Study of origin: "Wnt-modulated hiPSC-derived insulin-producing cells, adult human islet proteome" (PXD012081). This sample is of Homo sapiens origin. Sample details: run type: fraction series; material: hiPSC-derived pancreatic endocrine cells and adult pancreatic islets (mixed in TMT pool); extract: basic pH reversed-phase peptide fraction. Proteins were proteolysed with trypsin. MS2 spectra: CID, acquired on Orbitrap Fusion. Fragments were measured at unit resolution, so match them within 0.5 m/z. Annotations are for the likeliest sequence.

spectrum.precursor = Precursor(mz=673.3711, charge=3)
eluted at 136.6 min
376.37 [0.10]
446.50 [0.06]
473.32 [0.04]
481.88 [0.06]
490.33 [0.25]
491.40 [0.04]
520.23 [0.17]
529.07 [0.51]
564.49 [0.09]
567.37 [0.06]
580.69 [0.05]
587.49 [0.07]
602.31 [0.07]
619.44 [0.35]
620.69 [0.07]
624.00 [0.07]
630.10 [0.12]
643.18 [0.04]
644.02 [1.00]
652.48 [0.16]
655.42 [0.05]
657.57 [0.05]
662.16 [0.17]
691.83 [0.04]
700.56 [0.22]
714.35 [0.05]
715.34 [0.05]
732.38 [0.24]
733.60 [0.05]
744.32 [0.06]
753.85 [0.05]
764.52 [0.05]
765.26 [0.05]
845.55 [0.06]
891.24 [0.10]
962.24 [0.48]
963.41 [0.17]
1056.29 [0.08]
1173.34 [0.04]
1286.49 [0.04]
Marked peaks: 376.37 is y1+, 490.33 is y2+, 619.44 is y3+, 732.38 is y4+, 529.07 is y7++, 564.49 is y8++, 630.10 is b4+, 744.32 is b6+, 891.24 is b7+, 962.24 is b8+, 481.88 is b8++, 1173.34 is b10+, 587.49 is b10++, 1286.49 is b11+, 644.02 is b11++, 700.56 is b12++, 714.35 is y4-H2O+, 715.34 is y4-NH3+, 520.23 is y7-NH3++ or y7-H2O++, 491.40 is y2+ isotope, 963.41 is b8+ isotope
Match: [+229.1629]-VGDEGGFAPNILENK[+229.1629]
Probability: 99%
PTMs: a TMT 6/10/11-plex tag on the N-terminus and a TMT 6/10/11-plex tag on K15
Elemental formula: C84[13C]8H146N20[15N]2O28
Monoisotopic mass: 2017.0886 Da
Backbone bonds with an ion: 9 of 14
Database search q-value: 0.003
From protein: Alpha-enolase (ENO1, P06733)
Neutral mass: 2017.091 Da
Peptide ends: one end was not made by the enzyme
Residues the ladder does not order: V1-E4, P9-N10